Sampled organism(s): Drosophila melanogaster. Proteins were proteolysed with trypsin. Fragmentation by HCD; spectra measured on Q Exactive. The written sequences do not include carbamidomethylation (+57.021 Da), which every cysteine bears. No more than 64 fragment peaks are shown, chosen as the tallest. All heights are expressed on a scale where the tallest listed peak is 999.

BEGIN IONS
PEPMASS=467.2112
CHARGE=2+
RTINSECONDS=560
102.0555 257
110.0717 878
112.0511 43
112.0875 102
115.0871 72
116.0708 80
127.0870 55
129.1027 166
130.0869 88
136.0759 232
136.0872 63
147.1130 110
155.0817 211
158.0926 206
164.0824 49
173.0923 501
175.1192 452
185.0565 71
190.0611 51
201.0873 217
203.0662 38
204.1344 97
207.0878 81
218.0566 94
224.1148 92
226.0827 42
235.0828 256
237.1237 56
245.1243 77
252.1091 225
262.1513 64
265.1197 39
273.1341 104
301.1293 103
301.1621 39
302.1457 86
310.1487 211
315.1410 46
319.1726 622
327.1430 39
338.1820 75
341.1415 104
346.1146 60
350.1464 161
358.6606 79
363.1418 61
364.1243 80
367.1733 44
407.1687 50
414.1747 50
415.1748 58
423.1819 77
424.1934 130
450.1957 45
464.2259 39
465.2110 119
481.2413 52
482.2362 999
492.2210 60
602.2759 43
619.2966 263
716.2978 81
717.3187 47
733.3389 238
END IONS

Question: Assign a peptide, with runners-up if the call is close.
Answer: AENHYGSR
ID confidence: confident, 99%

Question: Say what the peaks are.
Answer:
y1 175.1192
y2 262.1513
y3 319.1726
y4 482.2362
y5 619.2966
y5²⁺ 310.1487
y6 733.3389
y6²⁺ 367.1733
b2 201.0873
y1-NH3 158.0926
y2-NH3 245.1243
y3-H2O 301.1621
y3-NH3 302.1457
y4-H2O 464.2259
y4-NH3 465.2110
y6-NH3²⁺ 358.6606
y7-NH3²⁺ 423.1819
a2 173.0923
internal NH-CO 224.1148
internal NH 252.1091
internal HY-CO 273.1341
internal HY 301.1293
internal NHY 415.1748
imm. E 102.0555
imm. H 110.0717
imm. R-NH3 112.0875
imm. Y 136.0759

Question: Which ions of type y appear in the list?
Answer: y1, y2, y3, y4, y5 and y6.

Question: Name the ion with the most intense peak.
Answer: Identity of m/z 482.2362: y4 - the last 4 residues (YGSR), charge 1+.